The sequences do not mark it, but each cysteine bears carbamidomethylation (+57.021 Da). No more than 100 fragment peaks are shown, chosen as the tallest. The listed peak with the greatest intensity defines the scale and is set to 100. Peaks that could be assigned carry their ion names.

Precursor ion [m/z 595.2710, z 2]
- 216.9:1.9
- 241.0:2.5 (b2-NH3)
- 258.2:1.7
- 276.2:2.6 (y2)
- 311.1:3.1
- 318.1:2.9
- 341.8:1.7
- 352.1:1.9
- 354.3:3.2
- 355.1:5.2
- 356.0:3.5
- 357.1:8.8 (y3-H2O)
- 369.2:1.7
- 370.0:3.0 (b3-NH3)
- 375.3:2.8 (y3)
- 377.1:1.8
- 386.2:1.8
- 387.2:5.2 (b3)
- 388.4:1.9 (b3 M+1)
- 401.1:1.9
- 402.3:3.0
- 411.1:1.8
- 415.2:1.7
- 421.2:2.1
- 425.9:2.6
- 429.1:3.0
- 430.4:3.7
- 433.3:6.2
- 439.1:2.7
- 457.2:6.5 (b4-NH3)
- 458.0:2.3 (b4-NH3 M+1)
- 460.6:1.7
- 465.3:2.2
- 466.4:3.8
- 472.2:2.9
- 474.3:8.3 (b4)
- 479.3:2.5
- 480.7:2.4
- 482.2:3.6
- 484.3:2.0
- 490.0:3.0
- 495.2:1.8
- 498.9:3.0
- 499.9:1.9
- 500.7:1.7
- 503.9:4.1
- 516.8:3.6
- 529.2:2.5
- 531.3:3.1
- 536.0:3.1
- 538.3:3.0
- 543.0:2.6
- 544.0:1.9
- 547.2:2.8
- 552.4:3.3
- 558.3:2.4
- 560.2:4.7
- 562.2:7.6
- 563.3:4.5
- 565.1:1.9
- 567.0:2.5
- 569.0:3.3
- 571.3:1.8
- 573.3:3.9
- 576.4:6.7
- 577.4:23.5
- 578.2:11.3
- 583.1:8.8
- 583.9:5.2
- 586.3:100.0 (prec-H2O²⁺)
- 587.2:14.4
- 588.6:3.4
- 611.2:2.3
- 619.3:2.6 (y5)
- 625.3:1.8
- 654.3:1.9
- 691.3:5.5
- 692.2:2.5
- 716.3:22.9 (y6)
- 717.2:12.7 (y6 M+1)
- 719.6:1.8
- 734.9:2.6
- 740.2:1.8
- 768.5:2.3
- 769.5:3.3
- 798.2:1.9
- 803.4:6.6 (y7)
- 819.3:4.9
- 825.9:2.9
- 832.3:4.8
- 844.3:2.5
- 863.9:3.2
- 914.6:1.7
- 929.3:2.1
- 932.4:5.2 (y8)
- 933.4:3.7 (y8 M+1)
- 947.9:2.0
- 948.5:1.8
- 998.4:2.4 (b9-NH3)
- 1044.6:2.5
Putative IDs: {"QEESPDEVTR": "99%"}
Theoretical neutral mass: 1188.5259 Da
Share of listed intensity explained: 41%
Backbone bonds with an ion: 6 of 9
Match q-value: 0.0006
From protein: DUF1279 domain-containing protein (KP509_11G019700, A0A8T2TMJ7)
Protein positions: 106-115
Measured neutral mass: 1188.527 Da
Stretches of unproven order: Q1-E2, D6-E7, T9-R10

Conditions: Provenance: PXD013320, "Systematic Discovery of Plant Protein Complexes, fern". Sample origin: Ceratopteris richardii. The sample: run type: fraction series; material: frond extract; extract: native extract, size exclusion chromatography. Peptides were produced with trypsin as the protease. The instrument in this experiment was Orbitrap Fusion. Low-resolution MS/MS; allow 0.5 m/z on fragment masses.